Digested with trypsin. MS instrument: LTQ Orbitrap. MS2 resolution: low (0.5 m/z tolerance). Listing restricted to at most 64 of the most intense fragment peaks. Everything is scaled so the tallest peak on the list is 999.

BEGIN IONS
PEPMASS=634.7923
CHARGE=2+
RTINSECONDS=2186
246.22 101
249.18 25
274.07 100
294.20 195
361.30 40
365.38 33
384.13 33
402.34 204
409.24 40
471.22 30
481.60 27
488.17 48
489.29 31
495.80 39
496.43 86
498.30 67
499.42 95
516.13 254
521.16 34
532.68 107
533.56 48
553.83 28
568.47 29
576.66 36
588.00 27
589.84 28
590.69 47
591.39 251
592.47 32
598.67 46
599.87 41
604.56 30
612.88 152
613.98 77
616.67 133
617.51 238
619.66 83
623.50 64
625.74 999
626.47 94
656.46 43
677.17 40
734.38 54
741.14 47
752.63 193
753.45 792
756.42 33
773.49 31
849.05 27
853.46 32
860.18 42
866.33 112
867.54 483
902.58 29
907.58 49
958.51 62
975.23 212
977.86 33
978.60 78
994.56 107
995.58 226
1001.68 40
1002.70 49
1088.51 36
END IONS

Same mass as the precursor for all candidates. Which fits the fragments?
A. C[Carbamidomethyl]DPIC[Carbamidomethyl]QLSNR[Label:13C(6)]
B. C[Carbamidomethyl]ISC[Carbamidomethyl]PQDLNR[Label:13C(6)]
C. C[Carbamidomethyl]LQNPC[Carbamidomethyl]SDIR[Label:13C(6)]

Choose C, C[Carbamidomethyl]LQNPC[Carbamidomethyl]SDIR[Label:13C(6)]. Matching b and y ions: 2 for A, 6 for B and 16 for C.

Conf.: 99%
Interpreted peaks: 294.20 is y2 +IR[Label:13C(6)], 409.24 is y3 +D, 496.43 is y4 +S, 656.46 is y5 +C[Carbamidomethyl], 753.45 is y6 +P, 867.54 is y7 +N, 995.58 is y8 +Q, 274.07 is b2 +C[Carbamidomethyl]L, 402.34 is b3 +Q, 516.13 is b4 +N, 773.49 is b6 +PC[Carbamidomethyl], 975.23 is b8 +SD, 1088.51 is b9 +I, 384.13 is b3-18, 756.42 is b6-17, 958.51 is b8-17, 246.22 is a2, 488.17 is a4, 625.74 is prec-18^2